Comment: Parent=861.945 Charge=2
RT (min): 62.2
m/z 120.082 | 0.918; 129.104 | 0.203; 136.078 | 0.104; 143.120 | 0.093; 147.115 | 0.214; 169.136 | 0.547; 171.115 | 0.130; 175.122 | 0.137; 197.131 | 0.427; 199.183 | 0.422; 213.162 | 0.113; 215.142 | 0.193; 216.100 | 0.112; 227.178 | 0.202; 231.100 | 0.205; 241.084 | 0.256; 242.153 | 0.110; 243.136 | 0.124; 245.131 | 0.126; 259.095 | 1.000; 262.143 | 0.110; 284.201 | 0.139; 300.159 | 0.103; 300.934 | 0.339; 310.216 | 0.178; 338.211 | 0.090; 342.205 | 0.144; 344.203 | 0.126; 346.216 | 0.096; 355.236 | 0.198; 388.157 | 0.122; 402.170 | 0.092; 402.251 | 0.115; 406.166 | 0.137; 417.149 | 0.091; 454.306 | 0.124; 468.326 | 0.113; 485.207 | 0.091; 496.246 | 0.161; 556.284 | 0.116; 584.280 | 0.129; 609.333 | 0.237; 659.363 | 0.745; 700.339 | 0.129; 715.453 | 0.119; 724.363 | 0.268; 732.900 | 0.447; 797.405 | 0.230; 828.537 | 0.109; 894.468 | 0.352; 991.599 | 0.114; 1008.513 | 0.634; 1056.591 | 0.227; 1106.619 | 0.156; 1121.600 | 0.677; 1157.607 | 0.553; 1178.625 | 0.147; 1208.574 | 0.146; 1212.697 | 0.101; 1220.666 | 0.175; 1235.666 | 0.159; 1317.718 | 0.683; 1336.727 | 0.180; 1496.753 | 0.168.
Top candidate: EEFPVLNGIDLSFDK, 99%
Mods: none; Theoretical neutral mass: 1721.8512 Da; Intensity explained: 63%; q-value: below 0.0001; Measured neutral mass: 1721.875 Da; Order not shown by the fragments: G8-I9, S12-F13
Identified fragments: 147.115 (y1), 262.143 (y2), 496.246 (y4), 609.333 (y5), 724.363 (y6), 894.468 (y8), 1008.513 (y9), 1121.600 (y10), 1220.666 (y11), 1317.718 (y12), 659.363 (y12^2), 732.900 (y13^2), 259.095 (b2), 406.166 (b3), 129.104 (y1-18), 241.084 (b2-18), 388.157 (b3-18), 485.207 (b4-18), 584.280 (b5-18), 231.100 (a2), 143.120 (int(GI-28)), 169.136 (int(PV-28)), 171.115 (int(GI)), 197.131 (int(PV)), 213.162 (int(VL)), 245.131 (int(FP)), 310.216 (int(PVL)), 342.205 (int(IDL)), 344.203 (int(FPV)), 120.082 (Imm-F)

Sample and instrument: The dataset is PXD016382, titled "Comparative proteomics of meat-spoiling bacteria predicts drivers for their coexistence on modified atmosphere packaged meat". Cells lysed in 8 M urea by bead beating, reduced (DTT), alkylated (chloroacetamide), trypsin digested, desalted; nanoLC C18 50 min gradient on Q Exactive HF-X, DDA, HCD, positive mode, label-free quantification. The sample: material: bacterial cells; medium: meat simulation medium; time: exponential growth phase. The enzyme used for digestion was trypsin. Data were collected with HCD fragmentation on Q Exactive HF-X.